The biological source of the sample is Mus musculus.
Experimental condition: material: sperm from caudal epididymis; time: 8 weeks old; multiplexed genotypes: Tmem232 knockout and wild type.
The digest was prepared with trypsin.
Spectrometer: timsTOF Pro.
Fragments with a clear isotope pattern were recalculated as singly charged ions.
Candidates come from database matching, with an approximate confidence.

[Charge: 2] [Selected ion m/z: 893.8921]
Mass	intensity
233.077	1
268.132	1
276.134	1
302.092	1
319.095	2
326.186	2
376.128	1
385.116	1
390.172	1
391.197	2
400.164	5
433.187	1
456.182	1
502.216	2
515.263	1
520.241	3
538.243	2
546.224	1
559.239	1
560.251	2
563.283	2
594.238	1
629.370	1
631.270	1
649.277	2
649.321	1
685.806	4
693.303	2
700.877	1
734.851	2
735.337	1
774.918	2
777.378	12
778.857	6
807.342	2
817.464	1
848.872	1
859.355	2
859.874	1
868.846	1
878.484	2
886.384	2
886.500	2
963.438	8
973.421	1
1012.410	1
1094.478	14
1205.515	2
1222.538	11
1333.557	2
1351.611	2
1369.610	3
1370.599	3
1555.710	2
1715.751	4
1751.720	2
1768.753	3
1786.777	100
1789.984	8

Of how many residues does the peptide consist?
Residues: 15.

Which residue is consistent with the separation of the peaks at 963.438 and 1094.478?
The gap equals 131.040 and corresponds to methionine (M), which has a residue mass of 131.040.

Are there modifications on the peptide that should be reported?
Yes. On the peptide: carbamidomethylation on C2.

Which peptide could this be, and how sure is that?
AC[+57.0215]SVFQMADKEEESR
Certainty: confident, 99%
Not ruled out: none found

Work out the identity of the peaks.
y3+ 391.197 | b4-H2O+ 400.164 | y4-H2O+ 502.216 | y4+ 520.241 | y5-H2O+ 631.270 | y5+ 649.277 | b6+ 693.303 | y12++ 734.851 | y6+ 777.378 | y8+ 963.438 | y9+ 1094.478 | y10-NH3+ 1205.515 | y10+ 1222.538 | y11-H2O+ 1351.611 | y11+ 1369.610 | y13+ 1555.710 | y14+ 1715.751 | precursor+ 1786.777

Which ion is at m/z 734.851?
m/z 734.851 represents y12++, namely the last 12 residues (VFQMADKEEESR), charge 2+.

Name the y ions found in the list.
y3, y4, y5, y6, y8, y9, y10, y11, y12, y13 and y14.

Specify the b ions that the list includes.
b6.

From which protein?
Antiviral innate immune response receptor RIG-I (Rigi, Q6Q899), residues 520 to 534.